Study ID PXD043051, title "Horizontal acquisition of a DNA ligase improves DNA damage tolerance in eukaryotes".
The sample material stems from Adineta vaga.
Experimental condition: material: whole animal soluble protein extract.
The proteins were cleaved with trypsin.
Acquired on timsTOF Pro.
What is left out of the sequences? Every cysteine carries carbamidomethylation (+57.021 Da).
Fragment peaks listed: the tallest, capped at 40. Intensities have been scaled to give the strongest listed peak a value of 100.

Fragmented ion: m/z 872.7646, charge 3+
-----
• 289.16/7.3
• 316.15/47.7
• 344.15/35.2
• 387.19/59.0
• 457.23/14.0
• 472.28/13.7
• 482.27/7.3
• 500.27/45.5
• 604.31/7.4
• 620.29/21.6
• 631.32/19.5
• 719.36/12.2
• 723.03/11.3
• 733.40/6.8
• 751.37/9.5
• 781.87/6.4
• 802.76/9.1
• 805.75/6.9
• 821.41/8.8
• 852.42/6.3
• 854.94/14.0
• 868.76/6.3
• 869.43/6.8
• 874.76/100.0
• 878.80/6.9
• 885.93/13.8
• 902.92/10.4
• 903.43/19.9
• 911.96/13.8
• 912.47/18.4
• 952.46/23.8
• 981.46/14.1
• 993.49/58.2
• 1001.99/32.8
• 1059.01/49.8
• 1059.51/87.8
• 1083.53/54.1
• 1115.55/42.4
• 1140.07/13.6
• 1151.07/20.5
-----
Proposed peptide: SDLALMYNDESVLENHHLAVAFK
Confidence: 0.45
Not ruled out: SDLAIMYNDESVLENHHLAVAFK (confidence 0.45)
What each peak is under the best match:
b3: 316.15
b4: 387.19
a5: 472.28
b5-H2O: 482.27
b5: 500.27
b6: 631.32
y15++: 854.94
y16++: 911.96
y16++ 13C: 912.47
y17++: 993.49
y18++: 1059.01
y18++ 13C: 1059.51
y19++: 1115.55
y20++: 1151.07